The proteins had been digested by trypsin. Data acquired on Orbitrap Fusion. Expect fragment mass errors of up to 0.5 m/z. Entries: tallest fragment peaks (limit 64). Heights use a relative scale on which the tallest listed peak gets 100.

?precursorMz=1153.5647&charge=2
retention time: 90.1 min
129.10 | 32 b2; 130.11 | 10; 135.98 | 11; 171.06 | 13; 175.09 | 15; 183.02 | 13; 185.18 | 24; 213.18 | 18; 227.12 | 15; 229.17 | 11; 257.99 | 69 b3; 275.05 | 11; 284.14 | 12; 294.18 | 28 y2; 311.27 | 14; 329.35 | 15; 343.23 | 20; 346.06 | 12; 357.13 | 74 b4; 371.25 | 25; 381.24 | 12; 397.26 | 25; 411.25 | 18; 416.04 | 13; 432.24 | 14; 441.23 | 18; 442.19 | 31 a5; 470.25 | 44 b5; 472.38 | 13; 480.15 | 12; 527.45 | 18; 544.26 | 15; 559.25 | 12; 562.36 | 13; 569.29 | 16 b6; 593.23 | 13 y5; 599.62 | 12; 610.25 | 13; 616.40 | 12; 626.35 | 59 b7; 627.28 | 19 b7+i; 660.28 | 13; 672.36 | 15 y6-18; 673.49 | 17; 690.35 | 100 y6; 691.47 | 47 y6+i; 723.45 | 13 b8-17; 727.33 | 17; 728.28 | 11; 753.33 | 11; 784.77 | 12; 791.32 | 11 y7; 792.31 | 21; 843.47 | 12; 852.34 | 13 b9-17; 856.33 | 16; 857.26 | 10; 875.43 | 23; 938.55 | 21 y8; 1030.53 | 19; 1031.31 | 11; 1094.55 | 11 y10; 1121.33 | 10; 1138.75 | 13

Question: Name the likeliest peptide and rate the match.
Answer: GAEVLVGNEDVEGVFTPGELM(ox)K (confident, 99%)

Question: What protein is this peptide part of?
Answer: OsmC-like protein (MSMEG_2421, A0QV23), residues 21 to 42.

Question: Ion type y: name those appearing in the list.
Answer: y2, y5, y6, y7, y8 and y10.

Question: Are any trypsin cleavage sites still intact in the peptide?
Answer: No site was missed.

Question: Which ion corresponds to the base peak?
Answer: The ion observed at m/z 690.35 is y6. It represents the last 6 residues (PGELMK), charge 1+.